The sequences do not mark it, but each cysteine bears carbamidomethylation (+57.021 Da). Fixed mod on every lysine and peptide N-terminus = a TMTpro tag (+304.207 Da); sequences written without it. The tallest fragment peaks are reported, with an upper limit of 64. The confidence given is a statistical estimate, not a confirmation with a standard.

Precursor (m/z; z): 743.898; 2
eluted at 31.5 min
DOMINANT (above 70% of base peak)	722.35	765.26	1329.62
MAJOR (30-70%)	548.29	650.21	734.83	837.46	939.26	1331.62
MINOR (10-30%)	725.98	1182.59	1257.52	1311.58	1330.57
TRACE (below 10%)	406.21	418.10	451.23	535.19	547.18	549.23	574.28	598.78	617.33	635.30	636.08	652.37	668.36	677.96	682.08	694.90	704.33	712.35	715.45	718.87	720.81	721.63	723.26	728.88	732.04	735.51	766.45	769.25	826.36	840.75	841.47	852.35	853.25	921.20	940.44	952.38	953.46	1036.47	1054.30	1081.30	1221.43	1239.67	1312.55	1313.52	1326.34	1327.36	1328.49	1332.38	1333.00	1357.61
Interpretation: TEDDSSPK
Estimated confidence: almost certain
Source protein: Monocarboxylate transporter 2 (SLC16A7, O60669) | Organism: Homo sapiens | Precursor neutral mass: 1485.781 Da
Fragment matches: [(406.21, "b_1"), (451.23, "y_1"), (535.19, "b_2"), (548.29, "y_2"), (549.23, "y_2 13C"), (617.33, "y_3-18"), (635.30, "y_3"), (650.21, "b_3"), (704.33, "y_4-18"), (722.35, "y_4"), (723.26, "y_4 13C"), (734.83, "precursor-18(2+)"), (735.51, "precursor-17(2+)"), (765.26, "b_4"), (766.45, "b_4 13C"), (837.46, "y_5"), (852.35, "b_5"), (853.25, "b_5 13C"), (939.26, "b_6"), (940.44, "b_6 13C"), (952.38, "y_6"), (953.46, "y_6 13C"), (1036.47, "b_7")]

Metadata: Species of origin: Homo sapiens. The study asks how extracellular matrix remodelling in heart failure changes the RNA-binding protein hnRNPC, its localisation to the sarcomeric Z-disk, and alternative splicing. The proteomics part uses hnRNPC immunoprecipitation and TMT-labelled quantitative proteomics. Proteins were proteolysed with trypsin. Instrument and fragmentation method: Orbitrap Fusion Lumos, CID. The fragment scans are low resolution (about ±0.5 m/z).